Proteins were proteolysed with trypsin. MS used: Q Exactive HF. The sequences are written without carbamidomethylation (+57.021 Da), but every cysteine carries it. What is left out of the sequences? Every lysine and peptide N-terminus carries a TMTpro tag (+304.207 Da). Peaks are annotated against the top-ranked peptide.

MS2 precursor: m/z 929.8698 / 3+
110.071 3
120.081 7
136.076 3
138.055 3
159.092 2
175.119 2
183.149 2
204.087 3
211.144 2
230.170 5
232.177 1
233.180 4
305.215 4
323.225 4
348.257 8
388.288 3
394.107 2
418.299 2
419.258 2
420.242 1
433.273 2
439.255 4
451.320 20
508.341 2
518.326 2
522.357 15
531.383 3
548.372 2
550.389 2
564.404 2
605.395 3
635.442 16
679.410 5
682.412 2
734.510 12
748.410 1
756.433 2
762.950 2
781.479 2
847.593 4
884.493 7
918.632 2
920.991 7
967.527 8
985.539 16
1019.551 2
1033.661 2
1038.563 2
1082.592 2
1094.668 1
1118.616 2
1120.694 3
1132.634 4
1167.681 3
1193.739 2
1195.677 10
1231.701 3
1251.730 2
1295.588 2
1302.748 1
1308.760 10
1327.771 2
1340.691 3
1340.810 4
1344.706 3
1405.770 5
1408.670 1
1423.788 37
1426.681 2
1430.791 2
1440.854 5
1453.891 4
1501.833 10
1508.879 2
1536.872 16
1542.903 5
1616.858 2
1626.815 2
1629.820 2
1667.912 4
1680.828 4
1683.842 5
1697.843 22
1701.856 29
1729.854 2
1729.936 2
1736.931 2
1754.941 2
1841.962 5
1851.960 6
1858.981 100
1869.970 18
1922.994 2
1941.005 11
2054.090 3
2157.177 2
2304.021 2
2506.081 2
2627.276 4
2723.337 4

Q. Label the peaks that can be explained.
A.
- H immonium, 110.071
- internal PL-CO, 183.149
- internal PL, 211.144
- tag ion, 305.215
- b1, 419.258
- internal PLLD, 439.255
- y1, 451.320
- b2, 518.326
- y2, 522.357
- y3, 635.442
- y4, 734.510
- b4, 756.433
- y5, 847.593
- b5, 884.493
- y6, 918.632
- b6-H2O, 967.527
- b6, 985.539
- y7, 1033.661
- b7, 1082.592
- y8, 1120.694
- a8, 1167.681
- b8, 1195.677
- y9, 1251.730
- b9, 1308.760
- b10-H2O, 1405.770
- b10, 1423.788
- a11, 1508.879
- b11, 1536.872
- b12, 1667.912
- b13-H2O, 1736.931
- b13, 1754.941
- b14-H2O, 1851.960
- b14, 1869.970
- b15-H2O, 1922.994
- b15, 1941.005
- b16, 2054.090

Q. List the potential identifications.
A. NVHTQTPLLDLMSDALVLAK
Assignment confidence: very high, 99%

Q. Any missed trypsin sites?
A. No, none.

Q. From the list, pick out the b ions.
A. b1, b2, b4, b5, b6, b7, b8, b9, b10, b11, b12, b13, b14, b15 and b16.

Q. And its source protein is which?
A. Glycylpeptide N-tetradecanoyltransferase 1 (Nmt1, Q8K1Q0), residues 424 to 443.

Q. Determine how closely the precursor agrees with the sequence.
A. m/z (calc) = 929.8693; error = +0.5 ppm.